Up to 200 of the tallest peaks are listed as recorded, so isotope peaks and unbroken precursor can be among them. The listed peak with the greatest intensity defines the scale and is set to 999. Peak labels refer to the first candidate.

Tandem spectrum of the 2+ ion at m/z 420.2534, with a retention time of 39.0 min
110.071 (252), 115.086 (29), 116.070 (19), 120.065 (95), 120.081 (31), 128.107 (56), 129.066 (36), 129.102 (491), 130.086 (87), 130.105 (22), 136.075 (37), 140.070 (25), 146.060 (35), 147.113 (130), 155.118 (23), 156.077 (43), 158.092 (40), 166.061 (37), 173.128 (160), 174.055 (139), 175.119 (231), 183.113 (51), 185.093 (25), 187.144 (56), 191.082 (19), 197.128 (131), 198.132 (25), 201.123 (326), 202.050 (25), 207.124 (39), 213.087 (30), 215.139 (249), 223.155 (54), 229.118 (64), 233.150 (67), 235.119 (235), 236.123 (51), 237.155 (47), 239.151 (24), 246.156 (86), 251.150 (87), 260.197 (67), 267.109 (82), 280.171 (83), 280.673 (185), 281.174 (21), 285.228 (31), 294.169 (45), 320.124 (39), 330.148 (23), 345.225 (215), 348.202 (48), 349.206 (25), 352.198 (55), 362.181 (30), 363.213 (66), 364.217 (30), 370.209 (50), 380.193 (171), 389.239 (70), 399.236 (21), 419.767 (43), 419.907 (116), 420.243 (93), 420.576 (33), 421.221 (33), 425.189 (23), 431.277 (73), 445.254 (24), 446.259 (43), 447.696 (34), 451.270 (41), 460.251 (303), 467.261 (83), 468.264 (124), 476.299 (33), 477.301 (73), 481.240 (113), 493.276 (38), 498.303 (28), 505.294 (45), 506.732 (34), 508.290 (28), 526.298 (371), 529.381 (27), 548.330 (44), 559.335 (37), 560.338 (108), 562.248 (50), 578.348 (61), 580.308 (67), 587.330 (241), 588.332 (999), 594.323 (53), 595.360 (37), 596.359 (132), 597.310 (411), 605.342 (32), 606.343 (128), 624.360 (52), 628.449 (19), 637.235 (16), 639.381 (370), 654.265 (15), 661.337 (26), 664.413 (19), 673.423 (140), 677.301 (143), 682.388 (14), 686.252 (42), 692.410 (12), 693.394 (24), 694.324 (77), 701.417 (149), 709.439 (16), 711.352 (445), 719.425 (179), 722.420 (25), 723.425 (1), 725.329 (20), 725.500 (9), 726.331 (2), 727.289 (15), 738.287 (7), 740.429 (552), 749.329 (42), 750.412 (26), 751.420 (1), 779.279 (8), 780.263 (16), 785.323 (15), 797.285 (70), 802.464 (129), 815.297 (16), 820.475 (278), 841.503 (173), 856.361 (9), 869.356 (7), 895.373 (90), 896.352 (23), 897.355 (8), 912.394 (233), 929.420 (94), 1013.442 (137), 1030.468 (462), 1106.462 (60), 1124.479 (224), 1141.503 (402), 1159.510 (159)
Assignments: y1+ 147.113, y2+ 260.197, y3+ 389.239, y4+ 526.298, y5+ 639.381, y6+ 740.429, b2+ 201.123, b4+ 451.270, b5+ 580.308, b6+ 693.394, y1-H2O+ 129.102, y1-NH3+ 130.086, y4-H2O+ 508.290, y6-H2O+ 722.420, b2-H2O+ 183.113, a2+ 173.128, immonium H 110.071, y1-H2O+ 13C 130.105, y6-H2O+ 13C 723.425
Best hit: VTIHEIK (high)
PTMs: none; Error: +1.2 ppm; Share of listed intensity explained: 22%; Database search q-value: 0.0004; Residues the ladder does not order: none

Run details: Enzyme used for proteolysis: trypsin. Spectra were acquired on Orbitrap Exploris 480.